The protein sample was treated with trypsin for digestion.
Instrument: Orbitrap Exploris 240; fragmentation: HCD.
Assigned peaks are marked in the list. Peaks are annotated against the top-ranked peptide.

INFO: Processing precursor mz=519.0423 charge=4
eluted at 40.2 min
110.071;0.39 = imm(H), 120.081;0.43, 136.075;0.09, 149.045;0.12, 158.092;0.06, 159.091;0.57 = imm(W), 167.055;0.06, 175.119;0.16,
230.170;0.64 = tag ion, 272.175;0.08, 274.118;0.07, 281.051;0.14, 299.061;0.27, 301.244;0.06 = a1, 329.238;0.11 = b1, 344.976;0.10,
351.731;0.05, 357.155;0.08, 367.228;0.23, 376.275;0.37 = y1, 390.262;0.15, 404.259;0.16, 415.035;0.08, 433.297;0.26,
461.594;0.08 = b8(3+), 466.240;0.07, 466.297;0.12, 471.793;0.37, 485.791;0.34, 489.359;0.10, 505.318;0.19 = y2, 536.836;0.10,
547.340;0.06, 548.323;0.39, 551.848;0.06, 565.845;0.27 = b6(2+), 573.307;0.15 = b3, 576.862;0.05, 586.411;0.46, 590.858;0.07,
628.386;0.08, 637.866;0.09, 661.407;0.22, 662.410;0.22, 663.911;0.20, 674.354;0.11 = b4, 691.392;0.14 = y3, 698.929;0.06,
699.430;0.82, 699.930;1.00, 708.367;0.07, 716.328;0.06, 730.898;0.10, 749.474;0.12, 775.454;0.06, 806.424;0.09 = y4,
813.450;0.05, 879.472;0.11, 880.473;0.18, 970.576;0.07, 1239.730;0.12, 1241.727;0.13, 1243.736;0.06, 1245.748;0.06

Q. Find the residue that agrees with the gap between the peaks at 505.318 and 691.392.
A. Taking the difference yields 186.074, in agreement with tryptophan (W), residue mass 186.079.

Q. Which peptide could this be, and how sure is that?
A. (+229.16)-VEDTVK(+229.16)HDWEK(+229.16)
Chance of being right: 90%
Likely co-fragmented peptide: (+229.16)-VIEGFSR, 2+, precursor 518.80. Ions: y1 175.12, y4 466.24, b4 628.39, y6 708.37, b5 775.45